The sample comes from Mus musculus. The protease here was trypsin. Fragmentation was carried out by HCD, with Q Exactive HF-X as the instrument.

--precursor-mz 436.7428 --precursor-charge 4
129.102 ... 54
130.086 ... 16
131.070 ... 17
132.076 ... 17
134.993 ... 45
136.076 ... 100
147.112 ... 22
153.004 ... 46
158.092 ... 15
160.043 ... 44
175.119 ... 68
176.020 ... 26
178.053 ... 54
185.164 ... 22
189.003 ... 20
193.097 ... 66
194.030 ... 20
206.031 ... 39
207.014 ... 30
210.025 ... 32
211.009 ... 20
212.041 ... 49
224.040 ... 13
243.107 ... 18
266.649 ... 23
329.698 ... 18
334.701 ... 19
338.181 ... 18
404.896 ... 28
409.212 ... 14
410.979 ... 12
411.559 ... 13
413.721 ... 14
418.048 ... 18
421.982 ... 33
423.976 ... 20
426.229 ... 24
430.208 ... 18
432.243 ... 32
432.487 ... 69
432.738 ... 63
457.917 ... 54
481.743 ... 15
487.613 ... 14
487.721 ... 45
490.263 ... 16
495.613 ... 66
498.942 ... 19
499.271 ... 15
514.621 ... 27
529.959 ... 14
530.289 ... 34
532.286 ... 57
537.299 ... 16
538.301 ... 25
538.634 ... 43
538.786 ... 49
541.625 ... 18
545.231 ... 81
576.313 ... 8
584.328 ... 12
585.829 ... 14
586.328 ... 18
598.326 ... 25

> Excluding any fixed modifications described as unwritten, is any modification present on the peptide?
Negative.

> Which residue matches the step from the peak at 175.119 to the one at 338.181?
Gap of 163.062 observed, consistent with residue mass 163.063 for tyrosine (Y).

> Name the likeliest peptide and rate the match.
NQLRRPQYRPPYR
Posterior probability: 0.99

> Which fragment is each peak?
y1 175.119; y2 338.181; y4 532.286; y4^2+ 266.649; y6^2+ 426.229; y7^2+ 490.263; y8^2+ 538.786; y9^3+ 411.559; b2 243.107; b5^2+ 334.701; b9^3+ 404.896; y1-NH3 158.092; y7-NH3^2+ 481.743; b9-NH3^2+ 598.326; precursor-H2O^4+ 432.243; precursor-NH3^4+ 432.487; imm. Y 136.076; precursor-NH3^4+ isotope 432.738

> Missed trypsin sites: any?
The enzyme failed to cut after R4, giving a count of 1.

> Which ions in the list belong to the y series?
y1, y2, y4, y6, y7, y8 and y9.

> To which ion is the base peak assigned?
The peak at m/z 136.076 belongs to imm. Y, i.e. the immonium ion of tyrosine.

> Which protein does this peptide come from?
Y-box-binding protein 3 (Ybx3, Q9JKB3), residues 213 to 225.